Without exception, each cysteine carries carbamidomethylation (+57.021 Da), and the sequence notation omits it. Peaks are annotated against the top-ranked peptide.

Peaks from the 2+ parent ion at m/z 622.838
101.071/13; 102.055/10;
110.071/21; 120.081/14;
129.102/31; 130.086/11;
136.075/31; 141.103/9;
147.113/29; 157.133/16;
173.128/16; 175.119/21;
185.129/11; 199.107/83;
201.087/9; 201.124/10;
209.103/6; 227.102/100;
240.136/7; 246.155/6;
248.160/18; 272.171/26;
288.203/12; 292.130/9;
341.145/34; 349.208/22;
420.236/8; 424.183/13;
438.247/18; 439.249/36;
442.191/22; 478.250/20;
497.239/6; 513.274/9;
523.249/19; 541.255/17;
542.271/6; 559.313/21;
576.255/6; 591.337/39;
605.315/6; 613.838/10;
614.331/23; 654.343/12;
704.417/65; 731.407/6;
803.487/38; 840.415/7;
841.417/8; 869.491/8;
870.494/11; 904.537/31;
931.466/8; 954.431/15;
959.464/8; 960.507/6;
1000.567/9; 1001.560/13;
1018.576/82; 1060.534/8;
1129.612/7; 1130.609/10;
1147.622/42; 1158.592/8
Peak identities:
147.11  y1
248.16  y2
349.21  y3
478.25  y4
591.34  y5
704.42  y6
803.49  y7
904.54  y8
1018.58  y9
1147.62  y10
227.10  b2
341.15  b3
442.19  b4
541.26  b5
654.34  b6
129.10  y1-H2O
130.09  y1-NH3
1000.57  y9-H2O
1001.56  y9-NH3
1129.61  y10-H2O
424.18  b4-H2O
523.25  b5-H2O
199.11  a2
613.84  parent-H2O^2
614.33  parent-NH3^2
173.13  int. TV-CO
201.12  int. TV
102.06  imm(E)
Possible peptides:
  PENTVILETTK - almost certain
Mods: none
Molecular formula: C54H93N13O20
Matched intensity: 66%
Precursor neutral mass: 1243.661 Da
Cleavage: one end was not made by the enzyme
Residues whose order the peaks leave open: none

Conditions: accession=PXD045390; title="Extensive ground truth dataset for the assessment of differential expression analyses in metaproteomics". The digestion used trypsin. Instrument: Orbitrap Exploris 480; fragmentation: HCD.